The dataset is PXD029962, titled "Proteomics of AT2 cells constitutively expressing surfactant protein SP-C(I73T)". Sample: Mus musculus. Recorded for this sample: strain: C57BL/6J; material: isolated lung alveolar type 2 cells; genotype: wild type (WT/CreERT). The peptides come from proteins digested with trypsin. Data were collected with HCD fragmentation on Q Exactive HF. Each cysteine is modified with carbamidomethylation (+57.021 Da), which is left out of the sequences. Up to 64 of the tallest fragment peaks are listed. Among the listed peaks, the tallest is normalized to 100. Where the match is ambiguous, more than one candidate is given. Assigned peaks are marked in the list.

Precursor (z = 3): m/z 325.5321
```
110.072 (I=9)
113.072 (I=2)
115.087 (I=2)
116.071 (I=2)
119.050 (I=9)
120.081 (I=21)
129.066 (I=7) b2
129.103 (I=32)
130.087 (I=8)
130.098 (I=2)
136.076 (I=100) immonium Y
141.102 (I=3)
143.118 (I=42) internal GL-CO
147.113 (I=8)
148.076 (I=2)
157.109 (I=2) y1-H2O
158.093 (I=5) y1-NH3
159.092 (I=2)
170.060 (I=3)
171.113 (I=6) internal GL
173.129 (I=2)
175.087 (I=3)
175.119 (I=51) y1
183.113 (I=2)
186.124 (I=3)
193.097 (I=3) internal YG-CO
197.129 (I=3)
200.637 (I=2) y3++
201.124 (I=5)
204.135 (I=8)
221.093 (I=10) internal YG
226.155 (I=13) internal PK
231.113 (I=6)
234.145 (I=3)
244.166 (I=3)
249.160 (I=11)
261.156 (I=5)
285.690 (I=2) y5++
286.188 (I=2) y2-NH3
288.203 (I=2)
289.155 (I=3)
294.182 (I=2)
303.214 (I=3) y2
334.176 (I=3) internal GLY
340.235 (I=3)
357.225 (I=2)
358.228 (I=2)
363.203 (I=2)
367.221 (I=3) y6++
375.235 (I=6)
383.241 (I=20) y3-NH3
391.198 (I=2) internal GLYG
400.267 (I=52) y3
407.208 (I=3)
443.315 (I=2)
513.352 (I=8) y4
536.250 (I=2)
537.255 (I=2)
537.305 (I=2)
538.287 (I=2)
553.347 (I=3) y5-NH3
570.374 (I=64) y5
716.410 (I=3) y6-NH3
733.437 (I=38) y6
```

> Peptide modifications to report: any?
The answer is no.

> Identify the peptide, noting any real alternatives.
AGLYGLPKR 0.99